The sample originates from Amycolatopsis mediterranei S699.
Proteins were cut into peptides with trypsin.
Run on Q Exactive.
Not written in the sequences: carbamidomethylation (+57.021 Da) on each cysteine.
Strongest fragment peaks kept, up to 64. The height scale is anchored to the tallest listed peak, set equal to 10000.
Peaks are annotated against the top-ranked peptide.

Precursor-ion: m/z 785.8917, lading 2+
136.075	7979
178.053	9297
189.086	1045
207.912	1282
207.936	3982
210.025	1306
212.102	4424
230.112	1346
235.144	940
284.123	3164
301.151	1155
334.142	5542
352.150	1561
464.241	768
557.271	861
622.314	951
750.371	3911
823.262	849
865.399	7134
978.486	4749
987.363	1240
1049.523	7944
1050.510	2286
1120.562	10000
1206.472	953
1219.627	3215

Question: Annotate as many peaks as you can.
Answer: y4 (464.241), y6 (622.314), y7 (750.371), y8 (865.399), y9 (978.486), y10 (1049.523), y11 (1120.562), y12 (1219.627), b2 (189.086), b3 (352.150), b3-H2O (334.142), imm. Y (136.075)

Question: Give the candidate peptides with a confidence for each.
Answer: {"TSYVAAIDQGTTSTR": "99%"}

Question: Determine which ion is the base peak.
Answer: The ion y11 accounts for m/z 1120.562: the last 11 residues (AAIDQGTTSTR), charge 1+.

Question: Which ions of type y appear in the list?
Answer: y4, y6, y7, y8, y9, y10, y11 and y12.

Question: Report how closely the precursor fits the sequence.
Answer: We calculate m/z 785.8890, so the error is +3.4 ppm.